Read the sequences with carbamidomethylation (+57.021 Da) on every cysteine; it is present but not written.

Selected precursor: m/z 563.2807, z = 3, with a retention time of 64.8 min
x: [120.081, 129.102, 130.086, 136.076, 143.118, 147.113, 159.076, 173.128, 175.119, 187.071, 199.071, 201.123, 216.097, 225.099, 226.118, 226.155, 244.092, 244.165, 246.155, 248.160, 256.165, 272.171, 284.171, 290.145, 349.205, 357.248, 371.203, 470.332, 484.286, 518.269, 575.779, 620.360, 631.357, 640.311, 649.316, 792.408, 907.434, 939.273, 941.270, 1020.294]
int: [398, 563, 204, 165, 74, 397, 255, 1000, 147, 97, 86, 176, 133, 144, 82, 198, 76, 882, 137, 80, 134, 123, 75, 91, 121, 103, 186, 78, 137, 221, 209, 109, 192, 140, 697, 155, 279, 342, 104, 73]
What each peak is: 147.113 -> y1 +K, 248.160 -> y2 +T, 349.205 -> y3 +T, 620.360 -> y6 +GTI, 792.408 -> y8 +GD, 907.434 -> y9 +D, 518.269 -> y10 2+ +K, 575.779 -> y11 2+ +D, 649.316 -> y12 2+ +F, 129.102 -> y1-H2O, 130.086 -> y1-NH3, 640.311 -> y12-H2O 2+, 120.081 -> immonium F
Shortlist:
1. (carb)-FSLFDKDGDGTITTK (90%)
Calculated mass: 1686.8101 Da | Precursor mass error: +6.0 ppm | Measured neutral mass: 1686.820 Da

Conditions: Organism(s): Homo sapiens. Sample conditions: material: conditioned medium (secretome); treatment: hypoxia (1% oxygen); time: 24 h; medium: serum-free DMEM; method: SILAC (heavy R10/K8 and light R0/K0, mixed 1:1); silac mix: bone tropic heavy, parental light. Fragmentation = HCD.